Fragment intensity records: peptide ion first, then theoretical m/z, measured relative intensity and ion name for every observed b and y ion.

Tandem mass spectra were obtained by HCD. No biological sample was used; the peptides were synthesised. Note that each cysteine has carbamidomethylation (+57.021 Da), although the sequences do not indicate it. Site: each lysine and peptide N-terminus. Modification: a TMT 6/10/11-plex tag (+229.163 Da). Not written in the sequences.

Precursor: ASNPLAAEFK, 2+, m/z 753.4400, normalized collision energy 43
(301.207 55) = b1
(376.276 43) = y1
(388.239 53) = b2
(454.276 3) = y6^2
(502.282 100) = b3
(523.344 47) = y2
(599.335 24) = b4
(652.387 20) = y3
(712.419 30) = b5
(723.424 25) = y4
(783.456 24) = b6
(794.461 24) = y5
(854.493 12) = b7
(907.545 6) = y6
(983.536 7) = b8
(1004.598 19) = y7
(1118.641 2) = y8
(1130.604 2) = b9
(1205.673 3) = y9

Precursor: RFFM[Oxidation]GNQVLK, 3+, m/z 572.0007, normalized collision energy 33
(193.639 4) = b1^2
(245.184 4) = y2^2
(267.173 2) = b2^2
(340.708 3) = b3^2
(358.747 1) = y4^2
(376.276 50) = y1
(386.271 3) = b1
(414.225 3) = b4^2
(442.736 2) = b5^2
(489.360 100) = y2
(499.758 11) = b6^2
(517.797 21) = y7^2
(563.787 36) = b7^2
(588.428 31) = y3
(591.331 1) = y8^2
(613.321 16) = b8^2
(669.863 3) = b9^2
(716.487 5) = y4
(887.551 2) = y6
(998.508 2) = b6
(1126.567 1) = b7

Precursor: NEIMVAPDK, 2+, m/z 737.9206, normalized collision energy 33
(344.213 24) = b1
(376.276 100) = y1
(445.254 18) = y6^2
(473.256 76) = b2
(491.303 3) = y2
(586.340 55) = b3
(588.355 91) = y3
(659.393 58) = y4
(717.380 67) = b4
(758.461 21) = y5
(816.449 52) = b5
(887.486 42) = b6
(889.501 24) = y6
(1002.586 9) = y7
(1099.566 12) = b8
(1131.628 3) = y8

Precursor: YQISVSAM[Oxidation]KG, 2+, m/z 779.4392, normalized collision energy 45
(393.234 72) = b1
(433.297 34) = y2
(521.292 100) = b2
(634.376 39) = b3
(721.408 44) = b4
(820.477 13) = b5
(907.509 11) = b6
(978.546 8) = b7

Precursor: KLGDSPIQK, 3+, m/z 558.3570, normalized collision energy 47
(294.218 12) = b1^2
(350.760 6) = b2^2
(376.276 41) = y1
(379.270 6) = b3^2
(436.784 100) = b4^2
(480.300 17) = b5^2
(504.334 43) = y2
(528.826 9) = b6^2
(585.368 4) = b7^2
(587.428 13) = b1
(617.418 12) = y3
(700.512 2) = b2
(714.471 20) = y4
(757.534 1) = b3
(801.503 15) = y5
(872.561 21) = b4
(959.593 6) = b5
(973.552 4) = y7
(1056.645 2) = b6
(1086.636 3) = y8

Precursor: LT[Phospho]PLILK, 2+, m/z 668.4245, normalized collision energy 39
(343.254 33) = b1
(376.276 40) = y1
(489.360 40) = y2
(524.268 10) = b2
(602.444 20) = y3
(715.528 6) = y4
(734.405 3) = b4
(812.581 100) = y5
(847.489 3) = b5

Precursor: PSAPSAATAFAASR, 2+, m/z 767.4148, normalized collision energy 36
(175.119 55) = y1
(262.151 9) = y2
(327.223 3) = b1
(333.188 8) = y3
(404.225 12) = y4
(414.255 93) = b2
(485.292 97) = b3
(551.294 9) = y5
(582.345 2) = b4
(622.331 9) = y6
(669.377 11) = b5
(723.378 9) = y7
(740.414 20) = b6
(794.416 11) = y8
(811.451 21) = b7
(865.453 9) = y9
(912.499 13) = b8
(952.485 8) = y10
(983.536 22) = b9
(1049.537 100) = y11
(1120.575 20) = y12
(1130.604 9) = b10
(1201.641 7) = b11
(1207.607 18) = y13
(1272.679 4) = b12
(1359.711 15) = b13

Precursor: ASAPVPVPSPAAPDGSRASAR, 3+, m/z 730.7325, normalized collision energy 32
(175.119 14) = y1
(301.207 14) = b1
(333.188 2) = y3
(352.694 100) = y7^2
(388.239 12) = b2
(404.225 4) = y4
(458.733 9) = y9^2
(459.276 42) = b3
(494.252 4) = y10^2
(556.329 5) = b4
(578.297 23) = y12^2
(655.398 88) = b5
(670.339 94) = y14^2
(704.380 13) = y7
(719.873 3) = y15^2
(752.450 2) = b6
(768.400 41) = y16^2
(817.934 2) = y17^2
(851.519 53) = b7
(866.460 38) = y18^2
(893.986 2) = b17^2
(901.979 7) = y19^2
(916.460 9) = y9
(945.495 15) = y20^2
(973.021 2) = b19^2
(1008.539 7) = b20^2
(1035.604 5) = b9
(1155.587 4) = y12
(1339.671 7) = y14
(1486.810 5) = b14